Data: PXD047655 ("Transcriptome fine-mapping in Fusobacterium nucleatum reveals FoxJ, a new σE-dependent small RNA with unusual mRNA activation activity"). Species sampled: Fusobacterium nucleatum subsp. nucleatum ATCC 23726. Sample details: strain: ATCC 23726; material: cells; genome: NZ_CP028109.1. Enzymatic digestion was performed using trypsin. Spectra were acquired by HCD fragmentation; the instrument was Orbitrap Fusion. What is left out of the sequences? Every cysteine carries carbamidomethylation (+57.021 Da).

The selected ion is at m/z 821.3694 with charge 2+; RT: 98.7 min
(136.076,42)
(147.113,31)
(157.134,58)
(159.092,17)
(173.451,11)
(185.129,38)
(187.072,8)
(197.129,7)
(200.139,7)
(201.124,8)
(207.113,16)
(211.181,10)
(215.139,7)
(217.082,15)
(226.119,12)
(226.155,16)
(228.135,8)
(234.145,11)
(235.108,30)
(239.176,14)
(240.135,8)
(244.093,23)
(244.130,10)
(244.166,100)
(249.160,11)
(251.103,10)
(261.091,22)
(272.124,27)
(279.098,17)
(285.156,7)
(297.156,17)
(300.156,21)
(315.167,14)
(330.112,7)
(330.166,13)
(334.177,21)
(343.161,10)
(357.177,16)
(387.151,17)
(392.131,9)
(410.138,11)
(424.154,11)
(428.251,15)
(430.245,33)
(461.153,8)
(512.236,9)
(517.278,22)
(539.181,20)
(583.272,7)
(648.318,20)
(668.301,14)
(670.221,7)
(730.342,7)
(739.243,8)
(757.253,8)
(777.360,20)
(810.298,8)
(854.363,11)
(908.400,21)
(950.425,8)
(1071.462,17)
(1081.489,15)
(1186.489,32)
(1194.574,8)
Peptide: LADGVDYMEMSWPK - secure
Calculated mass: 1640.7215 Da
Precursor error: +1.7 ppm
Bond coverage: 12 of 13
Species: Fusobacterium nucleatum
Neutral mass: 1640.724 Da
Annotation:
y1 147.113
y2 244.166
y3 430.245
y4 517.278
y5 648.318
y6 777.360
y7 908.400
y8 1071.462
y9 1186.489
b2 185.129
b3 300.156
b4 357.177
y2-18 226.155
a2 157.134
int. AD 187.072
int. ADG 244.093
int. DY-28 251.103
int. ME 261.091
int. DGV 272.124
int. DY 279.098
int. ADGV 343.161
int. DGVD 387.151
int. MEM 392.131
int. DYM 410.138
int. YME 424.154
int. DYME 539.181
imm. Y 136.076
imm. W 159.092
Further peaks fit a co-eluting peptide: AYVLINLADSYNER/2 at m/z 820.92, with b2 235.108, b3 334.177, y5 668.301, y7 854.363, y9 1081.489, y10 1194.574